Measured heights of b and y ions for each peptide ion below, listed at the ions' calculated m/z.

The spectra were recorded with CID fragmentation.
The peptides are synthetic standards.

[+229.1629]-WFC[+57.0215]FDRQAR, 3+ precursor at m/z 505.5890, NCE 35
[
(175.119, 18) y1+
(187.611, 1) y3++
(246.156, 8) y2+
(265.662, 100) y4++
(323.175, 3) y5++
(374.215, 27) y3+
(396.709, 7) y6++
(416.250, 19) b1+
(476.725, 9) y7++
(530.316, 13) y4+
(550.259, 24) y8++
(563.318, 47) b2+
(571.276, 17) b6++
(635.305, 39) b7++
(645.343, 2) y5+
(670.824, 75) b8++
(723.349, 36) b3+
(870.417, 5) b4+
(985.444, 42) b5+
]

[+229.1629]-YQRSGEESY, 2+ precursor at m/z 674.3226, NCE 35
[
(269.113, 7) y2+
(382.716, 4) b4++
(393.234, 14) b1+
(411.227, 5) b5++
(475.748, 56) b6++
(521.292, 12) b2+
(527.198, 4) y4+
(540.270, 100) b7++
(584.220, 65) y5+
(827.353, 5) y7+
(950.489, 5) b6+
(955.412, 12) y8+
(1079.532, 5) b7+
(1166.564, 2) b8+
]

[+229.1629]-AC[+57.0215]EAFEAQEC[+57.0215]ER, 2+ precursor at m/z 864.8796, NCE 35
[
(301.207, 15) b1+
(304.162, 2) y2+
(461.238, 21) b2+
(464.192, 31) y3+
(590.281, 65) b3+
(593.235, 12) y4+
(634.764, 1) y10++
(661.318, 54) b4+
(721.293, 13) y5+
(792.331, 98) y6+
(808.386, 49) b5+
(921.373, 27) y7+
(937.429, 100) b6+
(1008.466, 43) b7+
(1068.442, 39) y8+
(1136.524, 36) b8+
(1139.479, 69) y9+
(1265.567, 46) b9+
(1268.521, 20) y10+
(1425.598, 7) b10+
(1428.552, 42) y11+
(1554.640, 32) b11+
]

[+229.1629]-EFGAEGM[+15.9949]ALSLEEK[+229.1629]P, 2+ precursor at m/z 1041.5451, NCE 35
[
(359.213, 7) b1+
(473.328, 18) y2+
(506.281, 5) b2+
(563.303, 7) b3+
(602.371, 11) y3+
(634.340, 13) b4+
(731.414, 11) y4+
(763.382, 30) b5+
(788.908, 2) y13++
(820.404, 8) b6+
(844.498, 8) y5+
(931.530, 26) y6+
(967.439, 13) b7+
(984.013, 100) b14++
(1044.614, 3) y7+
(1115.651, 11) y8+
(1151.560, 11) b9+
(1238.592, 3) b10+
(1319.708, 10) y10+
(1351.677, 3) b11+
(1448.750, 3) y11+
(1480.719, 8) b12+
(1519.787, 2) y12+
(1576.809, 3) y13+
(1609.762, 11) b13+
(1723.877, 3) y14+
]